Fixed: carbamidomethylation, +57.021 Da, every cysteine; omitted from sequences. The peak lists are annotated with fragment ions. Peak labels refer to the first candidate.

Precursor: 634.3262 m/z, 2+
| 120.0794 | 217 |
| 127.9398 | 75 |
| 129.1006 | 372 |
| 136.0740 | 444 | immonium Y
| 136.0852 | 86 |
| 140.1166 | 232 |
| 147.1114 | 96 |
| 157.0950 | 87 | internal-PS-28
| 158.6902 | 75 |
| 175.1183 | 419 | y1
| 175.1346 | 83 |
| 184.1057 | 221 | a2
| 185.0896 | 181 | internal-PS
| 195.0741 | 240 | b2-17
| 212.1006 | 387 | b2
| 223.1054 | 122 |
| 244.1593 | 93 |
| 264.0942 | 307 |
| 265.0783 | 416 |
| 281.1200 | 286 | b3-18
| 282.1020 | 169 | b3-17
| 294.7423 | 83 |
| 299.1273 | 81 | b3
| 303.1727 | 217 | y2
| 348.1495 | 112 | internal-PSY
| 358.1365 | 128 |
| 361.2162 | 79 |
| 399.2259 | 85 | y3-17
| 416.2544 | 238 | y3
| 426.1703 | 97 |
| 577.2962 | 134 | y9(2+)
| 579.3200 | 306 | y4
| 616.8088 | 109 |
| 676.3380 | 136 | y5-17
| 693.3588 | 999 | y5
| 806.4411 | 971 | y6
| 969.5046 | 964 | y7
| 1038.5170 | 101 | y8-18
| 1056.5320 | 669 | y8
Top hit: NPSYINYIQR [almost certain]
Mods: none | Precursor error: +1.7 ppm | Intensity explained: 74% | Cleavages seen: 9 of 9 | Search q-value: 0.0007 | Order taken from the database: none

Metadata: The sample: organism: Nicotiana benthamiana. Protease for the digest: trypsin. Peptides were fragmented with HCD and the spectra were recorded on Orbitrap Exploris 480.